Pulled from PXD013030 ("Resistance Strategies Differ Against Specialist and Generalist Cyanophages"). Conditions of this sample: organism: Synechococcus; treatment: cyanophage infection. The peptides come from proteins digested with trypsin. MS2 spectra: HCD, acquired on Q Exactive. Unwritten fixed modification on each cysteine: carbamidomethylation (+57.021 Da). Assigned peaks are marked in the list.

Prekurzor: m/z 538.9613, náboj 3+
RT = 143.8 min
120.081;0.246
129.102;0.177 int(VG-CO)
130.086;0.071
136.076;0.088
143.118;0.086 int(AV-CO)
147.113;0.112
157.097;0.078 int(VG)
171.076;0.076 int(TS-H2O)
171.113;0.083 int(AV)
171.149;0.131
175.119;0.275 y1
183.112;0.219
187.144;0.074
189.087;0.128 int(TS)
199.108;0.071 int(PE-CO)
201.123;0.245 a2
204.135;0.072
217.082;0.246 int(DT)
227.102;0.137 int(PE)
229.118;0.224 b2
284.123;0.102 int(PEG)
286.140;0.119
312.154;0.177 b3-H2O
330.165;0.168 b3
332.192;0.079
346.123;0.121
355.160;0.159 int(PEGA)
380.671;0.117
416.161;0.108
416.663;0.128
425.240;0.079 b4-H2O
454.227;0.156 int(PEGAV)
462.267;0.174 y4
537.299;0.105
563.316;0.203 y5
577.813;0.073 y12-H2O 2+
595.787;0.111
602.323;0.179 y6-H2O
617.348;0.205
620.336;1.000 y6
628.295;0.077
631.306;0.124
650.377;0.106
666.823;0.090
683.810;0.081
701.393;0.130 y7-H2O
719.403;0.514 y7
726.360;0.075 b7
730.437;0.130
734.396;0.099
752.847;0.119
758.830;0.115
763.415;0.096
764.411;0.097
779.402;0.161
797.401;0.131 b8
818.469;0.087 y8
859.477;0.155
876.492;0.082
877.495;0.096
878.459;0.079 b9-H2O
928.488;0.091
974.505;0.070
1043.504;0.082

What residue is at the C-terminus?
R, arginine.

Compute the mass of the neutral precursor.
1613.862 Da, obtained as 3 × (m/z − 1.00728).

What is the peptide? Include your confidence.
1. LDTLPEGAVVGTSSLR, 0.99

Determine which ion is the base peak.
m/z 620.336 is assigned as y6, that is, the last 6 residues (GTSSLR), charge 1+.

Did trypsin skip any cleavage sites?
Zero.

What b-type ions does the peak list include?
b2, b3, b7 and b8.